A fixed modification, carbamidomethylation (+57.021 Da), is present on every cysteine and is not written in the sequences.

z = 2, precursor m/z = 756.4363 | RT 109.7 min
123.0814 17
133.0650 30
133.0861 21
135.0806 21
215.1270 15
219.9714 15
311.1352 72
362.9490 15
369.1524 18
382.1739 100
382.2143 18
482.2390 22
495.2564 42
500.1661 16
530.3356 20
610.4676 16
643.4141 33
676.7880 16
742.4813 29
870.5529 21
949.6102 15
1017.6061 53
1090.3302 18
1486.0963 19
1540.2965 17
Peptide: (pyro)-QQAALFQVIAALQK
Confidence in the match: high, 99%
PTMs: cyclisation to pyroglutamate on the N-terminus | Formula: C70H114N18O19 | Theoretical neutral mass: 1510.8508 Da | Cleavages seen: 7 of 13 | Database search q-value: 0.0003 | From protein: Protein NRD1 (NRD1, P53617) | Protein's organism: Saccharomyces cerevisiae | Order not fixed by the main ion series: Q1-A3, A10-K14
Peak labels:
123.0814 17 none
133.0650 30 none
133.0861 21 none
135.0806 21 none
215.1270 15 none
219.9714 15 none
311.1352 72 b3
362.9490 15 none
369.1524 18 none
382.1739 100 b4
382.2143 18 none
482.2390 22 none
495.2564 42 b5
500.1661 16 none
530.3356 20 y5
610.4676 16 none
643.4141 33 y6
676.7880 16 none
742.4813 29 y7
870.5529 21 y8
949.6102 15 none
1017.6061 53 y9
1090.3302 18 none
1486.0963 19 none
1540.2965 17 none

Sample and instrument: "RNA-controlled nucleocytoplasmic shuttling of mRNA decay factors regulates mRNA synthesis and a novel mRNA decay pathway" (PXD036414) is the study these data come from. Organism(s): Saccharomyces cerevisiae. The sample: treatment: anti-FLAG pull-down (bait Xrn1-FLAG); extract: SDS-PAGE in-gel tryptic digest. The enzyme used for digestion was trypsin. Acquired on Q Exactive with HCD.